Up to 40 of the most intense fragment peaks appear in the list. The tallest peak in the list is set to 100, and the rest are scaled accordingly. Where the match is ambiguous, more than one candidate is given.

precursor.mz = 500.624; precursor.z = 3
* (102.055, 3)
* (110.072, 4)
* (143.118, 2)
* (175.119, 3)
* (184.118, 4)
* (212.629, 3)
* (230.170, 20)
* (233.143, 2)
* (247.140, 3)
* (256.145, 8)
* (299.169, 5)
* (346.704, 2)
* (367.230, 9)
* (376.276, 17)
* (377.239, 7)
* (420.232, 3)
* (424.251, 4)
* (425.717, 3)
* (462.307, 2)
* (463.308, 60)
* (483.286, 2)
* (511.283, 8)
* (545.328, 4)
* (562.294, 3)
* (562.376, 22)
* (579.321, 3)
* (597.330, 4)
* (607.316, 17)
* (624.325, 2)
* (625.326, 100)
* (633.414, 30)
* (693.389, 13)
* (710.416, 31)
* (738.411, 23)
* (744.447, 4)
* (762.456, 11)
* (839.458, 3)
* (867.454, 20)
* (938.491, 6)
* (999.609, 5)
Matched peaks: 376.276: y1, 463.308: y2, 562.376: y3, 633.414: y4, 762.456: y5, 367.230: b1, 184.118: b1++, 424.251: b2, 212.629: b2++, 511.283: b3, 256.145: b3++, 625.326: b4, 738.411: b5, 867.454: b6, 938.491: b7, 744.447: y5-H2O, 247.140: b3-H2O++, 607.316: b4-H2O, 425.717: b6-NH3++, 483.286: a3, 597.330: a4, 710.416: a5, 839.458: a6, 102.055: imm. E, 110.072: imm. H, 230.170: intact tag
Putative peptide: (tmt)-HGSNIEAVSK(tmt)
How sure: high
Not ruled out: nothing close
PTMs: a TMT 6/10/11-plex tag on the N-terminus and a TMT 6/10/11-plex tag on K10
Matched intensity: 88%
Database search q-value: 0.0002
Source protein: Acetyl-CoA acetyltransferase 2 (ACAT2, A0A8C0NFX7)
Residues: 224-233
Precursor neutral mass: 1498.850 Da

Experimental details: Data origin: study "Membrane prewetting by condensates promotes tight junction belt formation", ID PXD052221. Sample species: Canis lupus familiaris. Recorded for this sample: strain: MDCK-II. Proteins were proteolysed with trypsin. Measurements were performed with Orbitrap Fusion Lumos as the instrument.